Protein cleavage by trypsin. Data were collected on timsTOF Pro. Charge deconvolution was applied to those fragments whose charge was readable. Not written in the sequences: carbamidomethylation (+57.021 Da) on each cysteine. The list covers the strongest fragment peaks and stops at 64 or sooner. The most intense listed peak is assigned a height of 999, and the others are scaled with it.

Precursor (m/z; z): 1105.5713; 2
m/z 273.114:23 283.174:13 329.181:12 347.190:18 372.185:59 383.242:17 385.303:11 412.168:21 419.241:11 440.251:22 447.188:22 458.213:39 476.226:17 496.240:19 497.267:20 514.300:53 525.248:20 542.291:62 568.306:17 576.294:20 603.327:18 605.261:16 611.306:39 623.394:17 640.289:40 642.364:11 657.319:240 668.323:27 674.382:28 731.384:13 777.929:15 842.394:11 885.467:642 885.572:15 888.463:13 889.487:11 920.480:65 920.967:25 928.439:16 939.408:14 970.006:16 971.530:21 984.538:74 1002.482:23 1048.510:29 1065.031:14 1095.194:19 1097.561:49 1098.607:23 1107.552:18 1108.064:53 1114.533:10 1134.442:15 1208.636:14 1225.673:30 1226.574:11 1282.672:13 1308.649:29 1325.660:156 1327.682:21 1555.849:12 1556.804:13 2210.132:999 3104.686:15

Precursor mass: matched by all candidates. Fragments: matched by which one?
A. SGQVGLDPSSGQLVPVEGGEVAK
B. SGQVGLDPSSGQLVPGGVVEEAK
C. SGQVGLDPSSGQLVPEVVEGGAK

Candidate B: SGQVGLDPSSGQLVPGGVVEEAK. Matched b and y ions per candidate: 9 for A, 13 for B and 9 for C.

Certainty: 0.99
Peak assignments:
prec	2210.132
y(9)	885.467
b(7)	657.319
b(14)	1325.660
y(10)	984.538
b(6)	542.291
b(4)	372.185
a(6)	514.300
b(7)-NH3	640.289
y(12)	1225.673
b(14)-NH3	1308.649
y(6)	674.382
b(3)	273.114
y(3)	347.190
y(4)	476.226
b(10)	928.439
y(12)-NH3	1208.636
y(7)	731.384
y(3)-H2O	329.181